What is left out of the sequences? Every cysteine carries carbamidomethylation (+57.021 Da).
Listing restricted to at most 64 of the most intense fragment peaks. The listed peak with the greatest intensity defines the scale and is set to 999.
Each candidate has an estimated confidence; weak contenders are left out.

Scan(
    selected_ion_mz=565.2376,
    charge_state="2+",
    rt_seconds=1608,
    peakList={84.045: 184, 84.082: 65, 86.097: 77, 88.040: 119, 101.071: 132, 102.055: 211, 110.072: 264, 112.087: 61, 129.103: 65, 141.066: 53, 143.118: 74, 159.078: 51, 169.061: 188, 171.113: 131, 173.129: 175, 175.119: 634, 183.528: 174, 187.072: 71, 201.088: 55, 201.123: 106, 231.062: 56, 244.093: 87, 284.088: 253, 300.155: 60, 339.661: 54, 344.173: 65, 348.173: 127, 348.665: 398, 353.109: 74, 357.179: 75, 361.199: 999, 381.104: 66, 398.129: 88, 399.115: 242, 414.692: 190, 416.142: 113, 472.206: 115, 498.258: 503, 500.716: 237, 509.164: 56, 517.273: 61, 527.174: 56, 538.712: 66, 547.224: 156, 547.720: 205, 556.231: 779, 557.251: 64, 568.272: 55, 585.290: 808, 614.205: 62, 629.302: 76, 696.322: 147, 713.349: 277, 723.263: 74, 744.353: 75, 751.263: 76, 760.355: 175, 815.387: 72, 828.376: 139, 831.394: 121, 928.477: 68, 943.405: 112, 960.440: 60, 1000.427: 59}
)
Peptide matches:
1) EGDDQSHWR | 0.99
Chemical formula: C46H64N16O18 | Error: +1.9 ppm | Bond coverage: 8 of 8 | Protein's organism: Homo sapiens | Measured neutral mass: 1128.461 Da | Order not shown by the fragments: none
Peak identities:
84.045	E-H2O immonium
88.040	D immonium
101.071	Q immonium
102.055	a(1)
110.072	H immonium
112.087	R-NH3 immonium
159.078	a(2)
169.061	b(2)-H2O
175.119	y(1)
187.072	b(2)
231.062	internal DD
244.093	internal DQ
284.088	b(3)-H2O
344.173	y(2)-NH3
348.173	y(5)-H2O++
348.665	y(5)-NH3++
357.179	y(5)++
361.199	y(2)
399.115	b(4)-H2O
414.692	y(6)++
416.142	internal GDDQ
472.206	y(7)++
498.258	y(3)
500.716	y(8)++
527.174	b(5)-H2O
556.231	p-H2O++
585.290	y(4)
614.205	b(6)-H2O
696.322	y(5)-NH3
713.349	y(5)
751.263	b(7)-H2O
828.376	y(6)
943.405	y(7)
1000.427	y(8)

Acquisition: The sample was sourced from Homo sapiens. Conditions of this sample: material: high-grade serous ovarian tumour tissue; clinical group: high-grade serous ovarian cancer. The digesting enzyme was trypsin. MS2 fragmentation method: HCD.